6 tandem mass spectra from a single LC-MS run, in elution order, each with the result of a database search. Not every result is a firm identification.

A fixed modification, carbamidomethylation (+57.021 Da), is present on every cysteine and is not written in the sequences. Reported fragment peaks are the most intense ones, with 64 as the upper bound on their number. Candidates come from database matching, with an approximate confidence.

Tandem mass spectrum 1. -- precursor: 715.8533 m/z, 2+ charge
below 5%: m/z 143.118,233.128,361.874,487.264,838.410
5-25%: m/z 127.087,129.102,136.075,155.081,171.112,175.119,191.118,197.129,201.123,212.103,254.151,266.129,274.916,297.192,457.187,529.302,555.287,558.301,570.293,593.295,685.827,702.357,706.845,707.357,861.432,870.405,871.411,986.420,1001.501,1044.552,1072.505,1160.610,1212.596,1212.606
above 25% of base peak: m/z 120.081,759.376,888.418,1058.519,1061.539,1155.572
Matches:
#1 AFGPGLQ(+0.98)GGSAGSPAR (confidence 99%)
PTMs: deamidation on Q7
Cleavages seen: 10 of 15
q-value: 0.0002
Protein match: Filamin-A (FLNA, P21333)
Order not fixed by the main ion series: A1-F2, G9-S10, G12-A15
Labelled peaks:
  120.081 Imm-F
  127.087 int GP-CO
  143.118 int GL-CO
  155.081 int GP
  171.112 int GL
  175.119 y1
  191.118 a2
  212.103 int GPG
  487.264 y5
  558.301 y6
  702.357 y8
  706.845 precursor-H2O²⁺
  759.376 y9
  870.405 y10-H2O
  871.411 y10-H2O isotope
  888.418 y10
  1001.501 y11
  1058.519 y12
  1155.572 y13
  1212.596 y14

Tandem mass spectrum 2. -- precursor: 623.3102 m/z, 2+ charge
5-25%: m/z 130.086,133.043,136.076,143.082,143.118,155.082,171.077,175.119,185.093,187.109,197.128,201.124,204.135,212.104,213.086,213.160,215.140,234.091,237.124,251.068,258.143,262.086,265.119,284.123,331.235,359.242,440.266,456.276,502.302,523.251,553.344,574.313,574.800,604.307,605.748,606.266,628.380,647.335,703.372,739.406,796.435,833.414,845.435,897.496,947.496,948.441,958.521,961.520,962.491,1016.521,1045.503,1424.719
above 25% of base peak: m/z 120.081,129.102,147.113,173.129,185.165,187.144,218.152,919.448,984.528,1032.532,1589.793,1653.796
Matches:
#1 SLPDWTVQN(+0.98)GK (confidence 80%)
#2 SLPDWTVQ(+0.98)NGK (confidence 15%)
Protein match: Platelet endothelial cell adhesion molecule (PECAM1, P16284)
Labelled peaks (top candidate):
  129.102 y1-H2O
  130.086 y1-NH3
  147.113 y1
  173.129 a2
  187.109 y2-NH3
  201.124 b2
  204.135 y2
  523.251 y9²⁺
  647.335 y6
  833.414 y7
  948.441 y8
  1045.503 y9

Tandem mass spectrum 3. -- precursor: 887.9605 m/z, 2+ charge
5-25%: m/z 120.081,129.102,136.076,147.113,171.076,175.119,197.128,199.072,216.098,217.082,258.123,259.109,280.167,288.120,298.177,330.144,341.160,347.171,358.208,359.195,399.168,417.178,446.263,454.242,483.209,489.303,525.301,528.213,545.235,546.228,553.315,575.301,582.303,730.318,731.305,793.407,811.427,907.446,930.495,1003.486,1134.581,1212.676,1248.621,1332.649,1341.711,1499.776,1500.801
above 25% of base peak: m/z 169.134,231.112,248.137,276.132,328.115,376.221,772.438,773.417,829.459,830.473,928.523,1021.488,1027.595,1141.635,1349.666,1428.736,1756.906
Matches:
#1 QFASQ(+0.98)ANVVGPWIQTK (confidence 99%)
PTMs: deamidation on Q5
Cleavages seen: 12 of 15
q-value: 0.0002
Protein match: Alpha-actinin-4 (ACTN4, O43707)
Order not fixed by the main ion series: Q1-F2, P11-W12, Q14-T15
Labelled peaks:
  120.081 Imm-F
  129.102 y1-H2O
  147.113 y1
  199.072 int SQ(+0.98)-H2O
  217.082 int SQ(+0.98)
  248.137 a2
  258.123 b2-H2O
  259.109 b2-NH3
  276.132 b2
  288.120 int ASQ(+0.98)
  330.144 b3-NH3
  341.160 int GPW
  347.171 b3
  358.208 y3-H2O
  359.195 y3-NH3
  376.221 y3
  417.178 b4-NH3
  454.242 int GPWI
  489.303 y4
  545.235 b5-H2O
  546.228 b5-NH3
  730.318 b7-H2O
  731.305 b7-NH3
  772.438 y6
  829.459 y7
  928.523 y8
  1003.486 b10
  1027.595 y9
  1141.635 y10
  1212.676 y11
  1341.711 y12
  1428.736 y13
  1499.776 y14

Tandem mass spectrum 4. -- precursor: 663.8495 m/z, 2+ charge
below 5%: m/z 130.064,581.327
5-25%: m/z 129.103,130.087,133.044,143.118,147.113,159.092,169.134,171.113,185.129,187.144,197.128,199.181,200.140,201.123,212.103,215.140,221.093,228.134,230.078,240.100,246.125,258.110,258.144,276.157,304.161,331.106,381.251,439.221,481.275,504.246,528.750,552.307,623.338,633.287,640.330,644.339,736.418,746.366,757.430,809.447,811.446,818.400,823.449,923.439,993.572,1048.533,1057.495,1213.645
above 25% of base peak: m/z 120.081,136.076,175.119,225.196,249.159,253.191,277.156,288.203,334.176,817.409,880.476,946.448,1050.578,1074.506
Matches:
#1 (+26.02)-LLQEALEAEER (confidence 75%)
#2 another sequence or form (confidence 25%)
Labelled peaks:
  175.119 y1
  225.196 a2
  253.191 b2
  304.161 y2
  381.251 b3
  504.246 y4
  528.750 y9-H2O²⁺
  581.327 b5
  633.287 y5
  746.366 y6
  817.409 y7
  823.449 b7
  946.448 y8
  1057.495 y9-NH3
  1074.506 y9

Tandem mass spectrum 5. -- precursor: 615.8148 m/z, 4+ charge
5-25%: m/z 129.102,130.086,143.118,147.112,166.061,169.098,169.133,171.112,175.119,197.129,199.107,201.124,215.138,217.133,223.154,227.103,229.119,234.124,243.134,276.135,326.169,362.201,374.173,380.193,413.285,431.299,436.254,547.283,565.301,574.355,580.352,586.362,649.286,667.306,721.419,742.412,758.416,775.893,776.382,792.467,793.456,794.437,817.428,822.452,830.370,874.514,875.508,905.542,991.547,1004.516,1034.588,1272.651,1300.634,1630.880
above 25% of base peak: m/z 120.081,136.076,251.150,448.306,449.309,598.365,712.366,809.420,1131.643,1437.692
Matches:
#1 LHEATDYPWRPALTPFE(+14.02)FQK (confidence 55%)
#2 another sequence or form (confidence 45%)
Labelled peaks:
  120.081 Imm-F
  129.102 y1-H2O
  130.086 y1-NH3
  136.076 Imm-Y
  147.112 y1
  223.154 a2
  251.150 b2
  380.193 b3
  547.283 y4-H2O
  565.301 y4
  667.306 b6
  712.366 y5
  721.419 int PWRPAL
  758.416 y12-H2O²⁺
  775.893 b13²⁺
  809.420 y6
  830.370 b7
  1437.692 b12
  1630.880 y13

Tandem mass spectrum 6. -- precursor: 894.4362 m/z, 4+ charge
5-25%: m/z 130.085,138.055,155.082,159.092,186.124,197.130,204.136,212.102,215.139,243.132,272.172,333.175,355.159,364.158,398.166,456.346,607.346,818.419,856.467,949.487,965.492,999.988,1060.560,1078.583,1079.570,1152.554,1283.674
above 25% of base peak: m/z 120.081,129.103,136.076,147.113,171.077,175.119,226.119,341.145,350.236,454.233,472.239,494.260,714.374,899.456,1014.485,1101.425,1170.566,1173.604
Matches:
#1 EDKVPGPLEIPSGMEDAGP(+15.99)GADIIGVN(+0.98)GQGPNLEGK (confidence 75%)
#2 EDKVPGPLEIPSGM(+15.99)EDAGPGADIIGVN(+0.98)GQGPNLEGK (confidence 10%)
#3 EDKVPGPLEIP(+15.99)SGMEDAGPGADIIGVN(+0.98)GQGPNLEGK (confidence 5%)
Protein match: Nestin (NES, P48681)
Labelled peaks (top candidate):
  129.103 y1-H2O
  130.085 y1-NH3
  147.113 y1
  186.124 y2-H2O
  204.136 y2
  333.175 y3
  355.159 b3-H2O
  454.233 b4-H2O
  472.239 b4
  494.260 int PGPLE
  607.346 int PGPLEI
  714.374 y7
  899.456 y9
  965.492 b9
  1014.485 y10
  1060.560 b10-H2O
  1078.583 b10
  1152.554 y12-H2O
  1170.566 y12
  1283.674 y13

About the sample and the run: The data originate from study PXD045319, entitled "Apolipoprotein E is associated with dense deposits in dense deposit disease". Taxonomy: Homo sapiens. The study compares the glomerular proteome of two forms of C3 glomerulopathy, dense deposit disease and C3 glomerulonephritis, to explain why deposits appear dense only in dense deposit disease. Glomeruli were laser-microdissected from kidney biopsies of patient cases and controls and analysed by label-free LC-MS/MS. FFPE kidney sections; glomeruli laser-microdissected, heat-extracted in Tris/zwittergent, reduced (TCEP), alkylated, trypsin/LysC digested; nanoLC C18 80-min gradient, DDA on Orbitrap Exploris 480 or Q Exactive HF. The digesting enzyme was trypsin.